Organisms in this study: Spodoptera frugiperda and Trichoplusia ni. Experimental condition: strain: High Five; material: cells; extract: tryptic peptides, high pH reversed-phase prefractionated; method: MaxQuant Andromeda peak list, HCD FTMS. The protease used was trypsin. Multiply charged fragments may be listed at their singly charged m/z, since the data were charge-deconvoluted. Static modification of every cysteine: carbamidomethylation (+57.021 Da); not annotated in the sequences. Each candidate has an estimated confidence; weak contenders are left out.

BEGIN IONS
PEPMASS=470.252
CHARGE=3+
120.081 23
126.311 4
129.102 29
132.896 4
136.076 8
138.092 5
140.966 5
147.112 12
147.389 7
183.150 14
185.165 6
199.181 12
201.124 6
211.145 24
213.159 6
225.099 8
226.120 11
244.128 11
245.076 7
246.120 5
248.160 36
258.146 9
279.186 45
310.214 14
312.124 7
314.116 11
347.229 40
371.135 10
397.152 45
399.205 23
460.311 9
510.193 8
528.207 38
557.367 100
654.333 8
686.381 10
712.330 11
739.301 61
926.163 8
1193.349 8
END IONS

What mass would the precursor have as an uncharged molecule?
Mass (neutral) 1407.734 Da, computed as (m/z − 1.00728) × 3.

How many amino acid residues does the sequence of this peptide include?
13 residues long.

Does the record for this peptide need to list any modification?
No, none.

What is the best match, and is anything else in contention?
TDSHSPNIPIVTK
Posterior probability: 0.99
Next best: nothing close

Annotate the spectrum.
y1-H2O 129.102, y1 147.112, internal IP-CO 183.150, internal IV-CO 185.165, internal VT 201.124, internal IP 211.145, internal IV 213.159, internal SH 225.099, y2 248.160, y5++ 279.186, internal PIV 310.214, y3 347.229, y4 460.311, b5-H2O 510.193, b5 528.207, y5 557.367, b7 739.301